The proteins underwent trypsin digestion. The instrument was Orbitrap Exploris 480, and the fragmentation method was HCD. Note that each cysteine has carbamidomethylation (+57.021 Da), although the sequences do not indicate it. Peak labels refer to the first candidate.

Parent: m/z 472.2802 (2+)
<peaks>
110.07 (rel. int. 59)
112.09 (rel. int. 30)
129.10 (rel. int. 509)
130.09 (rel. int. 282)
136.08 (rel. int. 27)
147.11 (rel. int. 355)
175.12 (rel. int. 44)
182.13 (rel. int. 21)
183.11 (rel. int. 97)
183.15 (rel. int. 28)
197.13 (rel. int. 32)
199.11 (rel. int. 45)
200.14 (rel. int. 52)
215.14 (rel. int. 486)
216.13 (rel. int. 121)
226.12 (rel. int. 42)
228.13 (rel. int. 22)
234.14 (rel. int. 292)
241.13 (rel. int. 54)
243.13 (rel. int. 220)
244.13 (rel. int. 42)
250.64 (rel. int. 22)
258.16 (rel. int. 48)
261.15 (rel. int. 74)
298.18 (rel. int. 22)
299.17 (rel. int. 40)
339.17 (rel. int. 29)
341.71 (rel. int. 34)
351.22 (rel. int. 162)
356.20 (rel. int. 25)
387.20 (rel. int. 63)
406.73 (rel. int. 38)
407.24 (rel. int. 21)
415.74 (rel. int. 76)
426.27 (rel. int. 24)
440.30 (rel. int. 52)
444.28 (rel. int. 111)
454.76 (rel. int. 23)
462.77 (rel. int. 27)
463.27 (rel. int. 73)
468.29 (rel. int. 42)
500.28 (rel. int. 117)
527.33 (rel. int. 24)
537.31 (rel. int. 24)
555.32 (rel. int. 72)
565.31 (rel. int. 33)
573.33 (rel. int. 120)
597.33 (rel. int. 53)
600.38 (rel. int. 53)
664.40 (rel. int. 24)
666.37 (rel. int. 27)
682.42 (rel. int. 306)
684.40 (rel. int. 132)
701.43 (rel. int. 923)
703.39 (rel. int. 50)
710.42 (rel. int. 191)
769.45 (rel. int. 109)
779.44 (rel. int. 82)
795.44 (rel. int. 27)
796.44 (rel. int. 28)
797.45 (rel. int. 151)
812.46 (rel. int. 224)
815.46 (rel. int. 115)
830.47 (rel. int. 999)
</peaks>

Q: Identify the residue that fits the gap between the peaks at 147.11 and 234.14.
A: That is a gap of 87.03, so it matches serine (S) (residue mass 87.03).

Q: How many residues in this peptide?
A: Its length is 8 residues.

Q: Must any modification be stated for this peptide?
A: Nope.

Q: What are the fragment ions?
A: 830.47 = y7, 701.43 = y6, 129.10 = y1-H2O, 215.14 = a2, 147.11 = y1, 682.42 = a6, 234.14 = y2, 130.09 = y1-NH3, 812.46 = y7-H2O, 243.13 = b2, 710.42 = b6, 351.22 = y6²⁺, 797.45 = b7, 684.40 = y6-NH3, 216.13 = y2-H2O, 500.28 = b4, 444.28 = y4, 769.45 = a7, 779.44 = b7-H2O, 415.74 = y7²⁺, 463.27 = parent-H2O²⁺, 387.20 = internal ETR, 600.38 = y5, 597.33 = b5, 258.16 = internal TR, 468.29 = internal TRPI, 299.17 = b5²⁺, 406.73 = y7-H2O²⁺, 112.09 = immonium R-NH3, 426.27 = y4-H2O, 250.64 = b4²⁺

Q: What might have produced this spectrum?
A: {"IETRPISK": 0.99}

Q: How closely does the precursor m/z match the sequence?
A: Expected m/z 472.2822; deviation -4.2 ppm.

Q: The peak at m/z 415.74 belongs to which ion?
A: Ion: y7²⁺. m/z: 415.74. Corresponds to the last 7 residues (ETRPISK), charge 2+.